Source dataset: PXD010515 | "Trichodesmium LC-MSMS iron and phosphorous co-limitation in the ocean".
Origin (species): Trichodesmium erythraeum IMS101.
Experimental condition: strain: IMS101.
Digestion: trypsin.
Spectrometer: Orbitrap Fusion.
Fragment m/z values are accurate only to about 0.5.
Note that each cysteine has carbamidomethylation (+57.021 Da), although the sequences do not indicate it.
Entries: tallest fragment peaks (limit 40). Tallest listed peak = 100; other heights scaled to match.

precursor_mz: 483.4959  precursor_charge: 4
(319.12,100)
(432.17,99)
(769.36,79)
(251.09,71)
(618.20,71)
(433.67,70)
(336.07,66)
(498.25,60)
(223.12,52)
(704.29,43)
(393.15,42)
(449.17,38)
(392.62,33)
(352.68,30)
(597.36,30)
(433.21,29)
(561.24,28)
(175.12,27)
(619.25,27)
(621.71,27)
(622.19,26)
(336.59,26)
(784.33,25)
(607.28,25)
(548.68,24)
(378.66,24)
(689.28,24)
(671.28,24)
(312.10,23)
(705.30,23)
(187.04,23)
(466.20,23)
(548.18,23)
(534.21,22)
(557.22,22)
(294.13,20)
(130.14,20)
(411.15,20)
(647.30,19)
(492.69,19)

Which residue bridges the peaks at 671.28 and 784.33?
They sit 113.05 apart, and that matches leucine or isoleucine (L/I) (residue mass 113.08).

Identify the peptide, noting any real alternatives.
1. HLPEHGILSEEAGELGSR | 99%

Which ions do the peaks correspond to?
175.12 -> y1, 223.12 -> a2, 251.09 -> b2, 319.12 -> y3, 336.07 -> b6++, 393.15 -> b7++, 432.17 -> y4, 433.21 -> y4 M+1, 449.17 -> b8++ or a4, 492.69 -> b9++, 548.18 -> b10-H2O++, 557.22 -> b10++, 561.24 -> y5, 618.20 -> y6, 619.25 -> y6 M+1, 621.71 -> b11++, 671.28 -> b6, 689.28 -> y7, 784.33 -> b7